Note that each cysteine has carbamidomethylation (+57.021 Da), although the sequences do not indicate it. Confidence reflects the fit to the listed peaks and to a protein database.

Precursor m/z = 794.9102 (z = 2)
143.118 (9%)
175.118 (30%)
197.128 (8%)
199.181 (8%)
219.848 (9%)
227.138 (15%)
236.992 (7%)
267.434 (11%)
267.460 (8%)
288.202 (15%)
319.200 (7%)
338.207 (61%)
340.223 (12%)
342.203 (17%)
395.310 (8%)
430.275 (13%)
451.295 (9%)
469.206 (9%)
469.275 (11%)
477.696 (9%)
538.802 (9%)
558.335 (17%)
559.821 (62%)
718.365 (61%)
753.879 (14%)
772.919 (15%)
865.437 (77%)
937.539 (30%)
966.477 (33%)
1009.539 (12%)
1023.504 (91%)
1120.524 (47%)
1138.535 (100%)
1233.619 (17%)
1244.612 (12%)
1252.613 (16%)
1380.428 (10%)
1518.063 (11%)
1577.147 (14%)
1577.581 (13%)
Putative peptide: [Gln->pyro-Glu]-QILLDGTFCQAALR
Confidence: 99%
Calculated monoisotopic mass: 1587.8079 Da
Error: -1.3 ppm
Matched intensity: 64%
Backbone bonds with an ion: 10 of 13
Neutral mass: 1587.806 Da
Order not shown by the fragments: Q1-L3
Peak annotations:
175.118: y1
288.202: y2
430.275: y4
558.335: y5
718.365: y6
865.437: y7
966.477: y8
1023.504: y9
1138.535: y10
338.207: b3
451.295: b4
1120.524: y10-H2O
1233.619: y11-H2O
197.128: a2
342.203: int. LLD

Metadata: The sample was prepared from Homo sapiens. Recorded for this sample: strain: NB4; material: cells; medium: RPMI-1640; method: label-free nanoLC-MS/MS, Q Exactive, Top10 HCD. Acquired with HCD fragmentation.